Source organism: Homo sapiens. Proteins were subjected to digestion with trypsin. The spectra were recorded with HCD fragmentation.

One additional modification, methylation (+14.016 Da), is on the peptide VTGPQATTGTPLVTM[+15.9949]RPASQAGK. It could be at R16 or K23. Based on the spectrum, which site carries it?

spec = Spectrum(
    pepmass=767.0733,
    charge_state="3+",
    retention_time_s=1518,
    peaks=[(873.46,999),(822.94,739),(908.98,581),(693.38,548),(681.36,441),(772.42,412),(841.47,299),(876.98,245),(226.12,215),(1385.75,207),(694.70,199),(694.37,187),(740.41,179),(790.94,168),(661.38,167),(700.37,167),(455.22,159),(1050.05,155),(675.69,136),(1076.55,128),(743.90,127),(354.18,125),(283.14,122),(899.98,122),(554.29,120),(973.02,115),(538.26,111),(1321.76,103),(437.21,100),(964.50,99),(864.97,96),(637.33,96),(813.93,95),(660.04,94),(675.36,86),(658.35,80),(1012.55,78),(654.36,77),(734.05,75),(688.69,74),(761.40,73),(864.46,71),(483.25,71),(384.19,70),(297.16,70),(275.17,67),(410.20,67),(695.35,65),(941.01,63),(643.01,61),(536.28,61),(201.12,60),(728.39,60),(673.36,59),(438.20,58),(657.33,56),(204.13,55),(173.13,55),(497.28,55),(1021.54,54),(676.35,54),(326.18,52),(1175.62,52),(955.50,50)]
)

The modified residue is R16: VTGPQATTGTPLVTM[+15.9949]R[+14.0157]PASQAGK. R16, not K23, is consistent with y2+ at 204.13, y3+ at 275.17 and y7+ at 658.35.

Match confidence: firm
Assignments:
204.13 y2+
275.17 y3+
658.35 y7+
1076.55 y10+
1175.62 y11+
1385.75 y13+
693.38 y13++
743.90 y14++
772.42 y15++
822.94 y16++
873.46 y17++
908.98 y18++
973.02 y19++
1021.54 y20++
681.36 y20+++
1050.05 y21++
700.37 y21+++
734.05 y22+++
201.12 b2+
483.25 b5+
554.29 b6+
1012.55 y10-CH4SO+
1321.76 y13-CH4SO+
661.38 y13-CH4SO++
740.41 y15-CH4SO++
790.94 y16-CH4SO++
813.93 y16-H2O++
841.47 y17-CH4SO++
864.46 y17-H2O++
876.98 y18-CH4SO++
899.98 y18-H2O++
941.01 y19-CH4SO++
964.50 y19-NH3++
536.28 b6-H2O+
637.33 b7-H2O+
173.13 a2+
761.40 prec-NH3+++
226.12 internal-PQ
283.14 internal-GPQ
297.16 internal-PQA
354.18 internal-GPQA
384.19 internal-TGPQ
455.22 internal-PASQA
864.97 y17-H2O++ 13C